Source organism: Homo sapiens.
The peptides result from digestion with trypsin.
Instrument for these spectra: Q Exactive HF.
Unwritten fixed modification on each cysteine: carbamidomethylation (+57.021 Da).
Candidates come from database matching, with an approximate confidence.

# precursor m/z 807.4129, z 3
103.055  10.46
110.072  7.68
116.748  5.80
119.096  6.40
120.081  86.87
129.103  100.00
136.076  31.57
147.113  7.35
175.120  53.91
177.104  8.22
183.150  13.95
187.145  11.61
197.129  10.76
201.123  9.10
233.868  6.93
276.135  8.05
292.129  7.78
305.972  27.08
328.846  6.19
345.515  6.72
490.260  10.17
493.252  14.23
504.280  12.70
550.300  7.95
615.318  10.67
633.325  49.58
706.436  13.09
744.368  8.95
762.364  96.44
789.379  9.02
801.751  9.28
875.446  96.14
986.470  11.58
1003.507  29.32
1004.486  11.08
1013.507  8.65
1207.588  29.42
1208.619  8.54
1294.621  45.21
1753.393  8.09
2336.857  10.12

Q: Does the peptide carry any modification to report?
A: Modifications to report: none.

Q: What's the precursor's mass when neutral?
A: Multiplying (m/z − 1.00728) by 3 gives a neutral mass of 2419.217 Da.

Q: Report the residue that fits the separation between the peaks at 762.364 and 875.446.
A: The difference is 113.082, which corresponds to leucine or isoleucine (L/I), residue mass 113.084.

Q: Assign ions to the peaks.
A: 175.120 [y1 +R]; 504.280 [y4 +TID]; 633.325 [y5 +E]; 762.364 [y6 +E]; 875.446 [y7 +I]; 1003.507 [y8 +Q]; 1207.588 [y10 +GF]; 1294.621 [y11 +S]; 490.260 [b4]; 1013.507 [b8]; 615.318 [y5-H2O]; 986.470 [y8-NH3]; 493.252 [y8-H2O^2]; 801.751 [parent-NH3^3]; 201.123 [int. IS]; 276.135 [int. FQ]; 292.129 [int. SGF]; 120.081 [imm. F]; 136.076 [imm. Y]

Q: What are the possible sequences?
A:
  KVFDKYMTISGFQIEETIDR, 0.99

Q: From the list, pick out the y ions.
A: y1, y4, y5, y6, y7, y8, y10 and y11.

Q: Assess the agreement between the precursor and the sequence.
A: The calculated m/z is 807.4104, so the error is +3.1 ppm.